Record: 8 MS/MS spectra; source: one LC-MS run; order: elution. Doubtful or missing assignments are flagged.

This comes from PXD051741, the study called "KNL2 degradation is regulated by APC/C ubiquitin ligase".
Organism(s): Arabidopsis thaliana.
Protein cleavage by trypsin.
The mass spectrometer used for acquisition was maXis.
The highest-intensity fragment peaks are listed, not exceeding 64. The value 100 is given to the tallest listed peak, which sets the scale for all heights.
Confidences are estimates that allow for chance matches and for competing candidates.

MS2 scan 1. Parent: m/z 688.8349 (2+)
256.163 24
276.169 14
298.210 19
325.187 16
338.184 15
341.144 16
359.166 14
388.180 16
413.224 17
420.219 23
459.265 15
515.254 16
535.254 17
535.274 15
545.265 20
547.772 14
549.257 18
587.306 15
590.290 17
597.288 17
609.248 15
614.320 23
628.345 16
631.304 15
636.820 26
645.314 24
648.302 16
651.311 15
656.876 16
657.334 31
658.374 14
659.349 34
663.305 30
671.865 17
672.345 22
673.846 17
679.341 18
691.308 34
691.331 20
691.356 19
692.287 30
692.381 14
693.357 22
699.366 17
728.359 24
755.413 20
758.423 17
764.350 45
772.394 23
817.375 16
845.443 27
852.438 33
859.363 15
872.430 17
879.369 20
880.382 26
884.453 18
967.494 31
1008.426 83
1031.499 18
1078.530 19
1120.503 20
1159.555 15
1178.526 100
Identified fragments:
256.16,b3
420.22,y4
549.26,y5
663.31,y6
764.35,y7
879.37,y8
1008.43,y9
1178.53,y11
Likeliest peptide: VVGLEDTNEASSR
Estimated probability: 0.99

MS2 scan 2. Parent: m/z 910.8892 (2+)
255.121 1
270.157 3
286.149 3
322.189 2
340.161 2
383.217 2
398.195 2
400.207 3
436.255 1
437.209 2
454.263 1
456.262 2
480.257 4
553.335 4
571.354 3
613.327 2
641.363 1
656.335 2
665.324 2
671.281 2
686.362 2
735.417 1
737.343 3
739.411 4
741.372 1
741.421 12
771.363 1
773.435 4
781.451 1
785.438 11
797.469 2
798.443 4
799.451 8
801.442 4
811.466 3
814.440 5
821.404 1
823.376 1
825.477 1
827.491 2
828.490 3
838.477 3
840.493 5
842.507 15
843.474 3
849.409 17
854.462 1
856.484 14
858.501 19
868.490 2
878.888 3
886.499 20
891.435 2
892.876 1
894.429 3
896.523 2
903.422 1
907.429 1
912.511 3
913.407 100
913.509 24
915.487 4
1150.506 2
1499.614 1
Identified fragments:
656.34,b6
671.28,y5
771.36,b7
878.89,p-64(2+)
1150.51,b10
1499.61,b13
Likeliest peptide: VREEAADTYDSFDM(ox)R
Estimated probability: 0.90

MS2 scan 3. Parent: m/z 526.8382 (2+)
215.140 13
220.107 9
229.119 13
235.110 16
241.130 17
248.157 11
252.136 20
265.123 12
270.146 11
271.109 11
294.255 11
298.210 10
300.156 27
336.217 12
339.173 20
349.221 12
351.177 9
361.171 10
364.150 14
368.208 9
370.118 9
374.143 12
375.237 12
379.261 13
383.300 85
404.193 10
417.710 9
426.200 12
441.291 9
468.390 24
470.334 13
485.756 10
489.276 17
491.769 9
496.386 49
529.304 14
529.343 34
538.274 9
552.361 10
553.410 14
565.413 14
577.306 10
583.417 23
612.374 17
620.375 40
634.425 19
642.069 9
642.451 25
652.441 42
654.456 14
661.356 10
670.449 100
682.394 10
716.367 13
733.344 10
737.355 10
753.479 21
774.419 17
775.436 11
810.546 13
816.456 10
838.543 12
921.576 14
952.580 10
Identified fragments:
215.14,y2
753.48,y8
810.55,a9
838.54,b9
921.58,y10-18
Likeliest peptide: LVSAIILAGVP
Estimated probability: 0.60
Alternatives: anything else 0.40

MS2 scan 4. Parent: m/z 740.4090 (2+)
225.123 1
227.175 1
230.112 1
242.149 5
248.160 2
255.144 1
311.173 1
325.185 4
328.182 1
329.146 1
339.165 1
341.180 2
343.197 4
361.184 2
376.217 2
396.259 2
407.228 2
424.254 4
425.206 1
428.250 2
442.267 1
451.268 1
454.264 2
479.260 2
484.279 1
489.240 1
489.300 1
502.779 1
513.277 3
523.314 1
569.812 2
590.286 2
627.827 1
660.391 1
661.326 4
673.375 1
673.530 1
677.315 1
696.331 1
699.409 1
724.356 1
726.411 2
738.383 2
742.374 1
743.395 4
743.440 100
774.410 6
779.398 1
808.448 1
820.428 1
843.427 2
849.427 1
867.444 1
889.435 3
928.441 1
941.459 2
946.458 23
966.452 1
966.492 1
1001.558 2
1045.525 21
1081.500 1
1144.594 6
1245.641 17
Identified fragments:
227.18,b2
248.16,y2
451.27,a4
479.26,b4
502.78,b9(2+)
569.81,y10(2+)
660.39,y6
820.43,b7
1001.56,y9
Likeliest peptide: ILDHNNIIAEVTK
Estimated probability: 0.90

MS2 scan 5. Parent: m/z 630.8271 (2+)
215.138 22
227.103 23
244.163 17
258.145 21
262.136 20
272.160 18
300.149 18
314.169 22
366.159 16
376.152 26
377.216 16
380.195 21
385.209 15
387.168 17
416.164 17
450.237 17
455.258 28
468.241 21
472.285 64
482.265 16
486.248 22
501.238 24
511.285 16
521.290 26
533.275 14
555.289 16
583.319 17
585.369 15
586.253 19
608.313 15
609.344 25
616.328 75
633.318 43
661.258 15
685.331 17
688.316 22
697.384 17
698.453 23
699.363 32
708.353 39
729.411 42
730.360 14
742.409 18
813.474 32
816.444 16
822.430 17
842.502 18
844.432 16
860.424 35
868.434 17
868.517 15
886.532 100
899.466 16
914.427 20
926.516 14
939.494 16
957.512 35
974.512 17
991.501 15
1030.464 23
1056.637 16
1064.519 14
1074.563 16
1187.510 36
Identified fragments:
244.16,y2
455.26,y4-17
468.24,b5-64
472.29,y4
511.29,y5-18
616.33,y6
729.41,y7
842.50,y8
957.51,y9
Likeliest peptide: GVM(ox)DLLSGDLPK
Estimated probability: 0.99

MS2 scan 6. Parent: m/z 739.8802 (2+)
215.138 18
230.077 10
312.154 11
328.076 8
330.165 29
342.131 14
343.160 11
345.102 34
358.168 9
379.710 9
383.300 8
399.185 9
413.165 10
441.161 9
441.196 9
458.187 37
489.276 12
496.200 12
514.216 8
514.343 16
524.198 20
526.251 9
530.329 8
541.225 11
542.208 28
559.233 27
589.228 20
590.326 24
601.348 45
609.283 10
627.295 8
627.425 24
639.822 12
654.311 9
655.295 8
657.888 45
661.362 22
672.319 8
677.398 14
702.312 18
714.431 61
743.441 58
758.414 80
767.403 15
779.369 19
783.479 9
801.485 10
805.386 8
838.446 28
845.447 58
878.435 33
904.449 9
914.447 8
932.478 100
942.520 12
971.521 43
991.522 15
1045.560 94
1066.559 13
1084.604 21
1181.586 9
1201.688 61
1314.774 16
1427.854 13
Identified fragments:
639.82,y12(2+)
767.40,y7
838.45,y8
1066.56,y10
1181.59,y11
Likeliest peptide: VTPDEVAAAAMYLK
Estimated probability: 0.90

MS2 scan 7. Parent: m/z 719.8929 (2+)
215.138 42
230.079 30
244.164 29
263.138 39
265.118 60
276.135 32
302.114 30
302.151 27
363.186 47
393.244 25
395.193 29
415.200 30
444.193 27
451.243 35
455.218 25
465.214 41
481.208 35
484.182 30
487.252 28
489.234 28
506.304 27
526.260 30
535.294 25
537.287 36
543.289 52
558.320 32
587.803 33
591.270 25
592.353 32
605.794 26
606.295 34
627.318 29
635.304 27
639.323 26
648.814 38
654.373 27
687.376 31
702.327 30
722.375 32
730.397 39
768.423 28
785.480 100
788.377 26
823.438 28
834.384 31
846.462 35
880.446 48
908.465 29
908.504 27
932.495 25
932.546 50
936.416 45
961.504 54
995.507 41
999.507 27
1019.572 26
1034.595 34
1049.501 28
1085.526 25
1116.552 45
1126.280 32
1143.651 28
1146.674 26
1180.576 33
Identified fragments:
265.12,a2
363.19,y3
393.24,y7(2+)
489.23,b4-18
785.48,y7
932.55,y8
1146.67,y10
Likeliest peptide: EYLTFPVLLSEK
Estimated probability: 0.90

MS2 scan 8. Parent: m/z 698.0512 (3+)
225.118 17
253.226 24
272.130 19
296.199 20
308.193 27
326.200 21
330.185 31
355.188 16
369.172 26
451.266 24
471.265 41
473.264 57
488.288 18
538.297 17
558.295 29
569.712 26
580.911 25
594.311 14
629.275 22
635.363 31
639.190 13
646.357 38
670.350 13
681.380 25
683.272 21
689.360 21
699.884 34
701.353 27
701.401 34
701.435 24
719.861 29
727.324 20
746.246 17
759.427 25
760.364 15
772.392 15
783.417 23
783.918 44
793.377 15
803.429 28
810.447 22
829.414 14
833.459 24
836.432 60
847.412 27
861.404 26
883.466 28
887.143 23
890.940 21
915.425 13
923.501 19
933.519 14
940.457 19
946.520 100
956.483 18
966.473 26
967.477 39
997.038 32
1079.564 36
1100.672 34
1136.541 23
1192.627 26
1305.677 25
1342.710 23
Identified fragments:
296.20,b3-18
783.42,y13(2+)
783.92,y13(2+) isotope
836.43,y7
946.52,y16(2+)
997.04,y17(2+)
1305.68,y11
Likeliest peptide: VTINVFLNILESDFRPSK
Estimated probability: 0.90